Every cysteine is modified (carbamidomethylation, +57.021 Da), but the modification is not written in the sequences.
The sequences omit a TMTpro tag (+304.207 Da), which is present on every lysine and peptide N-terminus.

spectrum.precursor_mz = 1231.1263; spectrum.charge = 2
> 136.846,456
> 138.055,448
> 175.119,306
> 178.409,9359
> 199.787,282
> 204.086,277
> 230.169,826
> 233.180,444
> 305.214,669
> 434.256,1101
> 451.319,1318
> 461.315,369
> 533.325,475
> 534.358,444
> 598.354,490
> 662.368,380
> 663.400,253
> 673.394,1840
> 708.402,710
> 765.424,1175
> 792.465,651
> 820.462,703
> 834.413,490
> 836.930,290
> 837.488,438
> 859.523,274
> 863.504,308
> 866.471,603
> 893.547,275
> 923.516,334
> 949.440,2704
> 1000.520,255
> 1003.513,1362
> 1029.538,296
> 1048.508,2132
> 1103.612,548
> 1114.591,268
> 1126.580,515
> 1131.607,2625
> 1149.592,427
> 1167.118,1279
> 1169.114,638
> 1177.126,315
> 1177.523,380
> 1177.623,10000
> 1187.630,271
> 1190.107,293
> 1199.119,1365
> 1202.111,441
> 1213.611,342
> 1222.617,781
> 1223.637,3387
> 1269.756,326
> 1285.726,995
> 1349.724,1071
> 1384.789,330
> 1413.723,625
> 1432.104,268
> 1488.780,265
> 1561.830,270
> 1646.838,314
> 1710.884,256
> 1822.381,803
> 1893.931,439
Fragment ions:
ion	m/z
y1 +K	451.319
y2 +M(ox)	598.354
y7	1187.630
y9 +PE	1413.723
b1 +E	434.256
b2 +V	533.325
b3 +E	662.368
b5 +GD	834.413
b6 +D	949.440
b7 +V	1048.508
y2-CH4SO	534.358
y3-CH4SO	663.400
y5-CH4SO	923.516
y9-CH4SO	1349.724
parent-CH4SO++	1199.119
intact tag	305.214
Rank 1: EVEGDDVPESIM(ox)LEM(ox)K
Confidence: near certain, 99%
Alternatives: nothing close
Chemical formula: C92[13C]14H175N19[15N]4O38S2
Monoisotopic mass: 2460.2261 Da
Bonds covered: 9 of 15
Source protein: Heterogeneous nuclear ribonucleoprotein U-like protein 2 (HNRNPUL2, Q1KMD3)
Protein positions: 578-593
Organism: Homo sapiens
Residues the ladder does not order: G4-D5, P8-E9, S10-E14

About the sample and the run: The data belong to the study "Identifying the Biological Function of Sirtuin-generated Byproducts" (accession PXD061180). The analysed material came from Homo sapiens. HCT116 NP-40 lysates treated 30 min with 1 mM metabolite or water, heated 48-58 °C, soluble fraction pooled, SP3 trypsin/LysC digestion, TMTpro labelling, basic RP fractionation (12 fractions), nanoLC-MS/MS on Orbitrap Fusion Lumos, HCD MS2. The sample: strain: HCT116; material: cell lysate; extract: soluble fraction after 48-58 °C heat gradient; multiplexed treatments: water control, O-acetyl-ADP-ribose, ADP-ribose, nicotinamide, NAD, AMP (1 mM each). Enzymatic digestion was performed using trypsin. Tandem mass spectra were obtained on Orbitrap Fusion Lumos by means of HCD fragmentation.